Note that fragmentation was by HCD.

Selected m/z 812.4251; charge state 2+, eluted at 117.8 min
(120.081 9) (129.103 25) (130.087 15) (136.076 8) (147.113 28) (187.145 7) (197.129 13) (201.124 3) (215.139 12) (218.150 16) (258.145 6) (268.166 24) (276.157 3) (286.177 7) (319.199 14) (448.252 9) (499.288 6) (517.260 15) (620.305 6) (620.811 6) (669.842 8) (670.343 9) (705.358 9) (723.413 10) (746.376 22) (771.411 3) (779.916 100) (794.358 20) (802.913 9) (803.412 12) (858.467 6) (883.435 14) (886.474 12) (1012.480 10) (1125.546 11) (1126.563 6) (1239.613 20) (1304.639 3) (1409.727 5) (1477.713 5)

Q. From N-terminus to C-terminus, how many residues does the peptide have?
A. 14 amino acid residues.

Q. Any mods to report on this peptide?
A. Nope.

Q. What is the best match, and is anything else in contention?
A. {"LTAVNLEHPEMLEK": "99%"}

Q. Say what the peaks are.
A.
y1: 147.113
y1-H2O: 129.103
b3-H2O: 268.166
y6: 746.376
y10: 1239.613
y1-NH3: 130.087
y7: 883.435
b2-H2O: 197.129
b2: 215.139
precursor-H2O 2+: 803.412
b7-H2O: 723.413
y8: 1012.480
y12 2+: 705.358
y11 2+ isotope: 670.343
y11 2+: 669.842
b3: 286.177
a2: 187.145
y2-H2O: 258.145
y10 2+ isotope: 620.811
b5: 499.288
y10 2+: 620.305
y12: 1409.727
y2: 276.157

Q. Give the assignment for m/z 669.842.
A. The signal at m/z 669.842 is annotated y11 2+: the last 11 residues (VNLEHPEMLEK), charge 2+.